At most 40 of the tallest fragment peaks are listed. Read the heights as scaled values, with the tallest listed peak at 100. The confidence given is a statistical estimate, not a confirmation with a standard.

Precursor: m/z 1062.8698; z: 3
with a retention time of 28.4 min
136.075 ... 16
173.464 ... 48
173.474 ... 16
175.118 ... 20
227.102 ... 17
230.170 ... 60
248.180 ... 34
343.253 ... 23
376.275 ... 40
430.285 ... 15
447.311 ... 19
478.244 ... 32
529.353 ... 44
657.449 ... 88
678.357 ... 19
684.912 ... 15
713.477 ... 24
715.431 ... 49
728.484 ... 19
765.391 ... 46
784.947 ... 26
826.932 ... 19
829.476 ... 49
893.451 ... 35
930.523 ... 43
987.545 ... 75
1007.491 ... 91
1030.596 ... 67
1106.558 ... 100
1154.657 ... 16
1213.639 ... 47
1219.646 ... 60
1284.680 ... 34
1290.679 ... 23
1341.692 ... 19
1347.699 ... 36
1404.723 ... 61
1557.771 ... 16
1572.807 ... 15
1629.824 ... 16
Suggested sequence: (tmt)-ISVWNTGPEAGTDGPAGGAIVNQSSIATMR
ID confidence: 99%
PTMs: a TMT 6/10/11-plex tag on the N-terminus; Error: -3.2 ppm; Share of listed intensity explained: 70%; Bond coverage: 23 of 29; Protein: Band 7 domain-containing protein (CTHT_0019930, G0S372); Location: 507-536; Protein's organism: Chaetomium thermophilum; Observed mass: 3185.588 Da; Residues whose order the peaks leave open: P8-E9, T12-D13, P15-A16, S25-I26, A27-M29
Identified fragments:
- 175.118: y1
- 227.102: internal PE
- 230.170: intact tag
- 343.253: b1
- 430.285: b2
- 478.244: y4
- 529.353: b3
- 678.357: y6
- 715.431: b4
- 765.391: y7
- 829.476: b5
- 893.451: y8
- 930.523: b6
- 987.545: b7
- 1007.491: y9
- 1106.558: y10
- 1213.639: b9
- 1219.646: y11
- 1284.680: b10
- 1290.679: y12
- 1341.692: b11
- 1347.699: y13
- 1404.723: y14
- 1557.771: b13
- 1572.807: y16
- 1629.824: y17

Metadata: The origin of the sample is Thermochaetoides thermophila. Recorded for this sample: strain: CGMCC 3.17990; material: mycelium; medium: CCM medium; time: 3 days growth; temperature: 30, 50 and 55 °C mixed in one TMT set; fraction: 10. For digestion, trypsin was used. Acquisition: HCD on Q Exactive Plus.